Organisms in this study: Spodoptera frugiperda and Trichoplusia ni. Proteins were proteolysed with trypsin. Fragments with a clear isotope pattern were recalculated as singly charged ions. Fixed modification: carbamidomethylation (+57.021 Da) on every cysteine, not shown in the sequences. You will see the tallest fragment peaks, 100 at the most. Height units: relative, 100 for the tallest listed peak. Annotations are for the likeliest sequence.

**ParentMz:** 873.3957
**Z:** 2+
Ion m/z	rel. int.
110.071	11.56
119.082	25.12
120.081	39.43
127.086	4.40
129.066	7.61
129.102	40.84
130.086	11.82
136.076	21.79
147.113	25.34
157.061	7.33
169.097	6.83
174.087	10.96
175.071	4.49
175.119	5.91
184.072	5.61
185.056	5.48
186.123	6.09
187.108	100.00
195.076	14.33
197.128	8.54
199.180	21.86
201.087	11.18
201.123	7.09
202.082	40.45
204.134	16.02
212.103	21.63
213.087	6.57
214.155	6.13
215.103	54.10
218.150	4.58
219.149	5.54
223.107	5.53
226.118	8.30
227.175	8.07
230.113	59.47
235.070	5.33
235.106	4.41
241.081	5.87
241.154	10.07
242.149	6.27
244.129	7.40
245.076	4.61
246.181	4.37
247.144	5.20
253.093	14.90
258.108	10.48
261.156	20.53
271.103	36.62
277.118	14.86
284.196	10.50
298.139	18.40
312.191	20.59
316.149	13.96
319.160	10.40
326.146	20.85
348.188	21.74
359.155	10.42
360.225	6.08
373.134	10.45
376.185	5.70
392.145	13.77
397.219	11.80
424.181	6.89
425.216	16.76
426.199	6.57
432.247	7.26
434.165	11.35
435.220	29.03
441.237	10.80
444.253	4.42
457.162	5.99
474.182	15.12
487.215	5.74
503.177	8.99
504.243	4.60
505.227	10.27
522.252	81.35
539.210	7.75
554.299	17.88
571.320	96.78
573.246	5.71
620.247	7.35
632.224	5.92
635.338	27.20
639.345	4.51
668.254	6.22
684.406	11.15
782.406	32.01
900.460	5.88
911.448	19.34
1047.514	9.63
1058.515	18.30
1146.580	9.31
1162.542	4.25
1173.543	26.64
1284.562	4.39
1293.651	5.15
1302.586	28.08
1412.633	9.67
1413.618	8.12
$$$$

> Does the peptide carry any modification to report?
The answer is no.

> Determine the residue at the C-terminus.
K, that is, lysine.

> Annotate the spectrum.
147.11 [y1] | 261.16 [y2] | 348.19 [y3] | 435.22 [y4] | 522.25 [y5] | 635.34 [y6] | 782.41 [y7] | 911.45 [y8] | 1058.52 [y9] | 1173.54 [y10] | 1302.59 [y11] | 215.10 [b2] | 316.15 [b3] | 573.25 [b5] | 129.10 [y1-H2O] | 130.09 [y1-NH3] | 244.13 [y2-NH3] | 504.24 [y5-H2O] | 505.23 [y5-NH3] | 1412.63 [y12-H2O] | 1413.62 [y12-NH3] | 298.14 [b3-H2O] | 426.20 [b4-H2O] | 187.11 [a2] | 359.16 [internal TQE] | 373.13 [internal QED] | 392.15 [internal EDF] | 474.18 [internal TQED] | 539.21 [internal DFEF] | 120.08 [Imm-F]

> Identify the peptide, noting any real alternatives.
DVTQEDFEFISSSNK
Probability correct: 99%

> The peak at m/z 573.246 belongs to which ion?
The peak at m/z 573.246 is assigned to b5, which represents the first 5 residues (DVTQE), charge 1+.

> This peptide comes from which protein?
NHL repeat-containing protein 2 (LOC118273320, A0A9R0DAD6, Spodoptera frugiperda), residues 668 to 682 (not unique: other genes encoding it, 1).